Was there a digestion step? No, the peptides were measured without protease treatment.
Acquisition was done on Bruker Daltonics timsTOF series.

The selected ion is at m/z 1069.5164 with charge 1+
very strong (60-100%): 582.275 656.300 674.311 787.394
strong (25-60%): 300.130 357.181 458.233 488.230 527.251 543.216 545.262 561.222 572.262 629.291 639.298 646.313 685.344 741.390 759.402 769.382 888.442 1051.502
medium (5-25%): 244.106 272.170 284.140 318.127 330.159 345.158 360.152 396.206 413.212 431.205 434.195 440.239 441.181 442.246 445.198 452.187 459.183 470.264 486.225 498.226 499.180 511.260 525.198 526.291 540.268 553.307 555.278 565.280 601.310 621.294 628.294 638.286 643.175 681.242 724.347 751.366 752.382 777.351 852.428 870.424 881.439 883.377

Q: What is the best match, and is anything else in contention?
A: TSEIGWLTY (near certain, 99%)

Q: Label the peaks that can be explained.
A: {"396.206": "y3 +LTY", "582.275": "y4 +W", "639.298": "y5 +G", "752.382": "y6 +I", "881.439": "y7 +E", "318.127": "b3 +TSE", "431.205": "b4 +I", "488.230": "b5 +G", "674.311": "b6 +W", "787.394": "b7 +L", "888.442": "b8 +T", "621.294": "y5-H2O", "413.212": "b4-H2O", "656.300": "b6-H2O", "769.382": "b7-H2O", "870.424": "b8-H2O", "646.313": "a6", "759.402": "a7", "1051.502": "precursor-H2O", "244.106": "GW internal", "330.159": "SEI internal", "458.233": "GWLT internal", "470.264": "IGWL internal", "486.225": "EIGW internal"}

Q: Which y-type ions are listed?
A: y3, y4, y5, y6 and y7.

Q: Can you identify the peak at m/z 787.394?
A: The signal at m/z 787.394 corresponds to b7, namely the first 7 residues (TSEIGWL), charge 1+.

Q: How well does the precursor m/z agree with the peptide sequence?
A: The expected m/z is 1069.5201, making the error -3.4 ppm.